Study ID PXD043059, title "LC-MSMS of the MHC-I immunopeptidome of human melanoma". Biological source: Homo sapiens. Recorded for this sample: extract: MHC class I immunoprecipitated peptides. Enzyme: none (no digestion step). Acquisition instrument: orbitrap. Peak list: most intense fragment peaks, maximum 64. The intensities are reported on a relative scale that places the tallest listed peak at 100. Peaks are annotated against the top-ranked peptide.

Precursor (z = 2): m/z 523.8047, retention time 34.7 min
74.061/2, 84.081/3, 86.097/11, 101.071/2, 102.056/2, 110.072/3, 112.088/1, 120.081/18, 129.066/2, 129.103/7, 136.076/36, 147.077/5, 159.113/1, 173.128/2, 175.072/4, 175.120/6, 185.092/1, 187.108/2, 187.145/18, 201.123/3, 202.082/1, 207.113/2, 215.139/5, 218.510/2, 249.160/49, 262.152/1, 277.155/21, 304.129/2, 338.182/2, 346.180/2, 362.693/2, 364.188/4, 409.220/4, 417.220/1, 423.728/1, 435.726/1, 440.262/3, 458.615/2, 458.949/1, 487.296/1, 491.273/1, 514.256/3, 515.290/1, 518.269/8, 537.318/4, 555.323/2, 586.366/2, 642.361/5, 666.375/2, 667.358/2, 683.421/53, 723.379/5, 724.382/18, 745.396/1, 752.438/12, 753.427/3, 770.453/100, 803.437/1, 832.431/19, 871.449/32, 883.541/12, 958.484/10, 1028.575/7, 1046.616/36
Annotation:
| m/z | ion |
|---|---|
| 487.296 | y4 |
| 586.366 | y5 |
| 683.421 | y6 |
| 770.453 | y7 |
| 883.541 | y8 |
| 277.155 | b2 |
| 364.188 | b3 |
| 803.437 | b7 |
| 129.103 | y1-18 |
| 752.438 | y7-18 |
| 753.427 | y7-17 |
| 346.180 | b3-18 |
| 249.160 | a2 |
| 515.290 | precursor-17(2+) |
| 173.128 | int. LS-28 |
| 185.092 | int. SP |
| 201.123 | int. LS |
| 440.262 | int. SPVR |
| 537.318 | int. PVRSP |
| 84.081 | immonium K-17 |
| 86.097 | immonium L/I |
| 112.088 | immonium R-17 |
| 136.076 | immonium Y |
Sequence: YLSPVRSPK 99%
Modifications: none
Chemical formula: C48H79N13O13
Precursor mass error: +2.7 ppm
Explained intensity: 58%